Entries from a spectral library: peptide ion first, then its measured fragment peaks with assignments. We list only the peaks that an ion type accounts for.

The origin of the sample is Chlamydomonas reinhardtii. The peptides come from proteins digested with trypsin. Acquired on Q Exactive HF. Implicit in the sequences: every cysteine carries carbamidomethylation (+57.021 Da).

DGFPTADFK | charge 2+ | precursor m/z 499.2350
```text
(120.081) 390 = immonium F
(129.103) 28 = y1-H2O+
(147.113) 32 = y1+
(171.113) 28 = internal PT-CO
(173.056) 27 = b2+
(199.109) 42 = internal PT
(252.135) 35 = internal PTA-H2O
(270.146) 27 = internal PTA
(276.171) 25 = y2-H2O+
(288.119) 53 = internal TAD
(294.182) 287 = y2+
(339.677) 85 = y6++
(385.172) 434 = internal PTAD
(409.209) 115 = y3+
(480.245) 181 = y4+
(532.241) 112 = internal PTADF
(563.282) 46 = y5-H2O+
(581.294) 329 = y5+
(660.336) 113 = y6-H2O+
(678.347) 999 = y6+
```
Confidence: firm